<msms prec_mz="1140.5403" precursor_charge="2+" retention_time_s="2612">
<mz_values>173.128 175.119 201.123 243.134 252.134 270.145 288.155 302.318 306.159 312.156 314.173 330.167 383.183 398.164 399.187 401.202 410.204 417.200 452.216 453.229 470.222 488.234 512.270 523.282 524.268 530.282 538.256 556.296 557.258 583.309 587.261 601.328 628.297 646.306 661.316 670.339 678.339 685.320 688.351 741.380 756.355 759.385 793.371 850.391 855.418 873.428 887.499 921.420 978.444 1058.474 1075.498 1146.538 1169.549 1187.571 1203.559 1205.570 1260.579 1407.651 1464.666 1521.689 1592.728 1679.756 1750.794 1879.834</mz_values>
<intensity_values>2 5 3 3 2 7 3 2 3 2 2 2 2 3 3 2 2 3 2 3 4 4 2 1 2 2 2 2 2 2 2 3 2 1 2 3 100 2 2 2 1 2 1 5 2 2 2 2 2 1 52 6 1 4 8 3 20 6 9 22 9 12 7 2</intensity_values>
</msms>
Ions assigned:
173.128,a2
175.119,y1
201.123,b2
243.134,int LE
270.145,b3-H2O
288.155,b3
306.159,y2
312.156,int SLE-H2O
314.173,int LEA
330.167,int SLE
398.164,int PGAGD
401.202,int SLEA
417.200,int SSLE
453.229,y3
512.270,b5-H2O
524.268,y4
530.282,b5
583.309,b6-H2O
661.316,y6-NH3
670.339,b7-H2O
678.339,y6
688.351,b7
741.380,b8-H2O
759.385,b8
793.371,y7
850.391,y8
855.418,b10-H2O
873.428,b10
921.420,y9
978.444,y10
1058.474,y11-NH3
1075.498,y11
1146.538,y12
1187.571,b14-H2O
1203.559,y13
1205.570,b14
1260.579,y14
1407.651,y15
1464.666,y16
1521.689,y17
1592.728,y18
1679.756,y19
1750.794,y20
1879.834,y21
Peptide call: LSSLEASAGGFGGAPGAGDPGAFMR
Match probability: 99%
Monoisotopic mass: 2279.0641 Da
Matched intensity: 89%
Backbone bonds with an ion: 22 of 24
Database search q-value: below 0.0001
Observed mass: 2279.066 Da

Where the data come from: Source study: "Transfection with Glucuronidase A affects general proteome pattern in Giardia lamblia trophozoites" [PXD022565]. The sample under study is from Giardia duodenalis assemblage B. Conditions of this sample: strain: WBC6; material: trophozoites; genotype: wild type (untransfected); medium: modified TYI-S-33. Proteolysis was carried out with trypsin. Tandem mass spectra were obtained on Q Exactive HF by means of HCD fragmentation.